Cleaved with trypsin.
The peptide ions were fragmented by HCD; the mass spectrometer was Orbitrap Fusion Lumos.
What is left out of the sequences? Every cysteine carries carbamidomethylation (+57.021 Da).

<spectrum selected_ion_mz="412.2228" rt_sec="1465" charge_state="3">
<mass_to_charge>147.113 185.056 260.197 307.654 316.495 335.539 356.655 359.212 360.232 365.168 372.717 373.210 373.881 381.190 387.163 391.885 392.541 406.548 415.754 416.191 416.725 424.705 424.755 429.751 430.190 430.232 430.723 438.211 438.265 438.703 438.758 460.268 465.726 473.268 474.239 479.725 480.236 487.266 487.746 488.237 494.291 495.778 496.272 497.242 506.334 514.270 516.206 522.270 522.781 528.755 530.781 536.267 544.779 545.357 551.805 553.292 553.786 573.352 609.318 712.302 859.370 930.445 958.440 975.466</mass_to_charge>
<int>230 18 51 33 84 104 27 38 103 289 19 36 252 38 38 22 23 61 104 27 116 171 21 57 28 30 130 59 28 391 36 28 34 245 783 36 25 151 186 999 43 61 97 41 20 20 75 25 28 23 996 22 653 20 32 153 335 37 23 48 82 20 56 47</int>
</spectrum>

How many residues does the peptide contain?
Its length is 10 residues.

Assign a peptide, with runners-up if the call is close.
DDREGRFVLK
Confidence: very strong, 99%

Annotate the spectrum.
  147.113 y1
  260.197 y2
  506.334 y4
  360.232 y6 2+
  424.755 y7 2+
  335.539 y8 3+
  373.881 y9 3+
  387.163 b3
  516.206 b4
  365.168 b6 2+
  438.703 b7 2+
  975.466 b8
  488.237 b8 2+
  544.779 b9 2+
  494.291 y8-NH3 2+
  551.805 y9-NH3 2+
  712.302 b6-NH3
  356.655 b6-NH3 2+
  859.370 b7-NH3
  430.190 b7-NH3 2+
  958.440 b8-NH3
  479.725 b8-NH3 2+
  536.267 b9-NH3 2+
  406.548 precursor-NH3 3+
  460.268 internal GRFV